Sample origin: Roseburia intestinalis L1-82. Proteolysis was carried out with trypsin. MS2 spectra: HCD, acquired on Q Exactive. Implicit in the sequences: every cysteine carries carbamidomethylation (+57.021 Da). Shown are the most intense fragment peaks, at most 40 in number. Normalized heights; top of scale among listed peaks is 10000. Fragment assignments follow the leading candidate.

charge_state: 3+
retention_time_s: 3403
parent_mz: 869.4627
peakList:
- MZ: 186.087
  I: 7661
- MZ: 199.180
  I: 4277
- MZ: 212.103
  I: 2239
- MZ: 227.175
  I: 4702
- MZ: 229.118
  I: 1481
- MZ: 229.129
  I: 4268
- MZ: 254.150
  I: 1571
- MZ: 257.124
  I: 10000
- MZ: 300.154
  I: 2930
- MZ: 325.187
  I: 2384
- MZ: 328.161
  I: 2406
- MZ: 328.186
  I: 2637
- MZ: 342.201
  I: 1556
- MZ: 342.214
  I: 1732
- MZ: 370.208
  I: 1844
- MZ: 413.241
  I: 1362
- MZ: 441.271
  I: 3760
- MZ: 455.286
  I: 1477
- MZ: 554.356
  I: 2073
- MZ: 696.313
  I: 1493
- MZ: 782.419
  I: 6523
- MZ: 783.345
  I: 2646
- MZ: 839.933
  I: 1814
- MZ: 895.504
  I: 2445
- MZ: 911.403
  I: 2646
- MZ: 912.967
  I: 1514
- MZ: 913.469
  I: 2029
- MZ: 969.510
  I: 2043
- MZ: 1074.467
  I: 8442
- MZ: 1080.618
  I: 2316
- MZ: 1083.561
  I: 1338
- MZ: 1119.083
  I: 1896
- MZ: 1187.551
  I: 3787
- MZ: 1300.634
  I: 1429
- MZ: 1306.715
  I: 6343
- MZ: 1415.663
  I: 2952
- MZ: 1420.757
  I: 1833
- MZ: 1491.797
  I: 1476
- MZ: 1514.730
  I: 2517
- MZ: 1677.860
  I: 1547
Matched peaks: 782.419 y(6)+, 895.504 y(7)+, 1080.618 y(9)+, 1306.715 y(11)+, 1420.757 y(12)+, 1491.797 y(13)+, 1677.860 y(15)+, 969.510 y(17)++, 1083.561 y(19)++, 1119.083 y(20)++, 186.087 b(3)+, 257.124 b(4)+, 370.208 b(5)+, 229.129 a(4)+, 342.214 a(5)+, 199.180 int IL-CO, 212.103 int NP, 227.175 int IL, 229.118 int DI, 300.154 int IAD, 342.201 int DIL, 413.241 int IADI
Best match: GGAAIADILFGEANPEGKLPVTFYR
How sure: 99%
Modifications: none; Theoretical neutral mass: 2605.3540 Da; Share of listed intensity explained: 60%; Bonds covered: 12 of 24; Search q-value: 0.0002; Protein: Glycosyl hydrolase family 3 C-terminal domain protein (xyl3A_2, C7GE50); Protein positions: 529-553; Species: Roseburia intestinalis; Precursor neutral mass: 2605.366 Da